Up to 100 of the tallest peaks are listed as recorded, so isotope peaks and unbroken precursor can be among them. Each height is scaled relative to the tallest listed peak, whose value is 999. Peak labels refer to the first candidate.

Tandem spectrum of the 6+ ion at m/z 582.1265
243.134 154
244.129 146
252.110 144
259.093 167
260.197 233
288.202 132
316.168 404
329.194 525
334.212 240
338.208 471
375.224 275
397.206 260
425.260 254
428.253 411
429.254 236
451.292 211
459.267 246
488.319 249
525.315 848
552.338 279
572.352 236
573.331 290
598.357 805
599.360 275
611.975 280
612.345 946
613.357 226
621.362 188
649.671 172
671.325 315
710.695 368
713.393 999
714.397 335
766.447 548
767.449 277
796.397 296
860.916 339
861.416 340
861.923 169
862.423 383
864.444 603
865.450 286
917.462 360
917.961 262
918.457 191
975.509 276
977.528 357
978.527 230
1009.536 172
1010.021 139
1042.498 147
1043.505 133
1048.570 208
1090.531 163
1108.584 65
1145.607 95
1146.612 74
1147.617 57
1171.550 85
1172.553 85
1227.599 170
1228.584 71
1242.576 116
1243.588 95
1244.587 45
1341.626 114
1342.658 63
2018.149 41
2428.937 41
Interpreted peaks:
mz,ion
288.202,y2 +LR
425.260,y3 +H
862.423,y7
975.509,y8 +L
1090.531,y9 +D
1227.599,y10 +H
1341.626,y11 +N
671.325,y11++
796.397,y13++ +LH
860.916,y14++ +E
917.462,y15++ +I
611.975,y15+++
649.671,y16+++ +L
1009.536,y17++ +A
316.168,b3 +MAL
1042.498,b10-H2O
1171.550,b11-H2O
1242.576,b12-H2O
1342.658,b13-NH3
244.129,internal GSV
861.416,y14++ M+1
861.923,y14++ M+2
917.961,y15++ M+1
918.457,y15++ M+2
1043.505,b10-H2O M+1
1172.553,b11-H2O M+1
1243.588,b12-H2O M+1
1244.587,b12-H2O M+2
Suggested sequence: MALIQMGSVEEAVQ[Ammonia-loss]ALIELHNHDLGENHHLR (possible, 45%); else MALIQ[Ammonia-loss]MGSVEEAVQALIELHNHDLGENHHLR (unlikely, 25%); else none of these (unlikely, 30%)
Localization is not certain.
Observed mass: 3486.715 Da

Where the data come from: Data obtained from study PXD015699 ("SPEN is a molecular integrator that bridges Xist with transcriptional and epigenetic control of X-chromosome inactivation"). The sample comes from Mus musculus. Experimental condition: material: nuclear extract; extract: GFP-trap immunoprecipitate. Protease: trypsin. Instrument used: Q Exactive HF-X. Fragmentation used: HCD.